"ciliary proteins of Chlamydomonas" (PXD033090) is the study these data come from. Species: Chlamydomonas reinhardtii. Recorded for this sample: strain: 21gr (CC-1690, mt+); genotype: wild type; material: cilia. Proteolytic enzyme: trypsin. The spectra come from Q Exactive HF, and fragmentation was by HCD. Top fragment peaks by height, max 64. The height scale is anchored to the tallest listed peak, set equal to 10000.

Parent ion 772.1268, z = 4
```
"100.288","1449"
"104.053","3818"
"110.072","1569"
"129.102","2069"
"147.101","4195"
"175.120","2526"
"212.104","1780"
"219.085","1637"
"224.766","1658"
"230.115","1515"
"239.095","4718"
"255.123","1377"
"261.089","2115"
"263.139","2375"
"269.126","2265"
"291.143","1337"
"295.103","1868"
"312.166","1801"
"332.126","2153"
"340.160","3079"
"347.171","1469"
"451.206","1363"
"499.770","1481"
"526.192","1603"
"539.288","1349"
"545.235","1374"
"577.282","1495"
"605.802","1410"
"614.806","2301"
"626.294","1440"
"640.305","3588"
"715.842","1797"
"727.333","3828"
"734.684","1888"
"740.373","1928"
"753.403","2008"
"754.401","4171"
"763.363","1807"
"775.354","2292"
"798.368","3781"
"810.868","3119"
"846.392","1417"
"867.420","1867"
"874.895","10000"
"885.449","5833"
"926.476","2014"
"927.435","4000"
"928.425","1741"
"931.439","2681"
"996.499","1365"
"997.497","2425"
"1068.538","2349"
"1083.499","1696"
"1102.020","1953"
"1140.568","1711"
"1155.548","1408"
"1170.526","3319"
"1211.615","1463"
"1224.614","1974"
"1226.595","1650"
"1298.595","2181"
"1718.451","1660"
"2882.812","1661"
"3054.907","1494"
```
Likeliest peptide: KPEQLASMPGGGAIGAAGGHQSGVEASSGSFSR, high, 99%
Precursor error: +3.2 ppm | Share of listed intensity explained: 47% | Backbone bonds with an ion: 16 of 32 | Precursor neutral mass: 3084.478 Da | Residues the ladder does not order: K1-S7, P9-G12, G18-H20, G23-V24, S28-S32
Annotated peaks:
104.053 → M immonium
110.072 → H immonium
175.120 → y1
212.104 → int PGG
340.160 → int PGGGA
577.282 → b12^2
640.305 → y6
727.333 → y7
754.401 → b7
763.363 → b25^3
775.354 → y16^2
798.368 → y8
810.868 → y17^2
846.392 → y18^2
874.895 → y19^2
885.449 → b8
927.435 → y9
931.439 → y20^2
1083.499 → y11
1170.526 → y12
1224.614 → b13
1298.595 → y13
Probably mixed in: MEAAAAAWLDAHGAR [z=2] - b2 261.089, b3 332.126, b6 545.235, y6 626.294, y9 996.499